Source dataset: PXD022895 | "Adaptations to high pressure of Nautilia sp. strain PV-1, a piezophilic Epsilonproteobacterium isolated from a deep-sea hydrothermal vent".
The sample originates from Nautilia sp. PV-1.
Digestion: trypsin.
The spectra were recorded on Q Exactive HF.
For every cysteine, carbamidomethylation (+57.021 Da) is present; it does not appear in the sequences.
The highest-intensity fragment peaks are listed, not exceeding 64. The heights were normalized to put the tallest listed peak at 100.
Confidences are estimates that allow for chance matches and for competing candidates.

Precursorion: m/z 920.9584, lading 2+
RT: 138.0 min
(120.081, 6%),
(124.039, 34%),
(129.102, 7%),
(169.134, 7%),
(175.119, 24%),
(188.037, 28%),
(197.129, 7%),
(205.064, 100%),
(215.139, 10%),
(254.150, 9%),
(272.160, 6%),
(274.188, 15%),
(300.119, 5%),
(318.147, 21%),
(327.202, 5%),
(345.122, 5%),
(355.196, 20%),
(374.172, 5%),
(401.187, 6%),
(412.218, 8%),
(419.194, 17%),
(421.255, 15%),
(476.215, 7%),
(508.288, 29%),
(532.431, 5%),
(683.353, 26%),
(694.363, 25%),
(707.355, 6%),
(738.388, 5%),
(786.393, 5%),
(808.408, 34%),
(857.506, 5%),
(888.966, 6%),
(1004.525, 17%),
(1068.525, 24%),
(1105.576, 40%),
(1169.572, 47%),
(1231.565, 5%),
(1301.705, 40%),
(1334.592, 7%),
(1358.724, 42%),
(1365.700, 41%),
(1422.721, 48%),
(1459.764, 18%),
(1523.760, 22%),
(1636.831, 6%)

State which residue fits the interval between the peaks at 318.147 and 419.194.
The residue matching the gap of 101.047 is threonine (T), residue mass 101.048.

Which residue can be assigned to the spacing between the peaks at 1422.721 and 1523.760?
With a residue mass of 101.048, threonine (T) matches the gap of 101.039.

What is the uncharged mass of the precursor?
Applying (m/z − 1.00728) × 2 yields 1839.902 Da.

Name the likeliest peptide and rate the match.
GM[+15.9949]LTGPVTM[+15.9949]LNWSFVR
P(correct): 99%

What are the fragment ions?
120.081 (imm. F) | 169.134 (PV-CO internal) | 175.119 (y_1) | 197.129 (PV internal) | 205.064 (b_2) | 215.139 (LT internal) | 254.150 (b_3-CH4SO) | 272.160 (LTG internal) | 274.188 (y_2) | 318.147 (b_3) | 355.196 (b_4-CH4SO) | 401.187 (b_4-H2O) | 412.218 (b_5-CH4SO) | 419.194 (b_4) | 421.255 (y_3) | 476.215 (b_5) | 508.288 (y_4) | 683.353 (y_11^2+) | 694.363 (y_5) | 808.408 (y_6) | 1004.525 (y_8-CH4SO) | 1068.525 (y_8) | 1105.576 (y_9-CH4SO) | 1169.572 (y_9) | 1301.705 (y_11-CH4SO) | 1358.724 (y_12-CH4SO) | 1365.700 (y_11) | 1422.721 (y_12) | 1459.764 (y_13-CH4SO) | 1523.760 (y_13) | 1636.831 (y_14)